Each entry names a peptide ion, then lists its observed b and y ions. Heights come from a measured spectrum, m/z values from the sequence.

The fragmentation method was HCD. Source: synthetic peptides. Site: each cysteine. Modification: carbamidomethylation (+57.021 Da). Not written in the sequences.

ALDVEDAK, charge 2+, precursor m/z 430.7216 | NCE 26
147.113  2 = y1
185.128  23 = b2
218.150  9 = y2
300.155  7 = b3
333.177  4 = y3
395.203  5 = y7++
462.219  8 = y4
561.288  14 = y5
676.315  100 = y6
789.399  7 = y7

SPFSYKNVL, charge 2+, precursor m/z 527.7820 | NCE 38
132.102  34 = y1
185.092  100 = b2
231.170  11 = y2
332.160  42 = b3
345.213  3 = y3
412.701  2 = b7++
419.193  21 = b4
473.308  31 = y4
484.266  6 = y8++
582.256  9 = b5
636.372  11 = y5
710.351  22 = b6
723.404  21 = y6
824.394  27 = b7
870.472  15 = y7
923.462  5 = b8

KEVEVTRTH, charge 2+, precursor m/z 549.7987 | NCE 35
156.077  100 = y1
257.124  1 = y2
357.213  27 = b3
742.384  18 = y6
943.521  1 = b8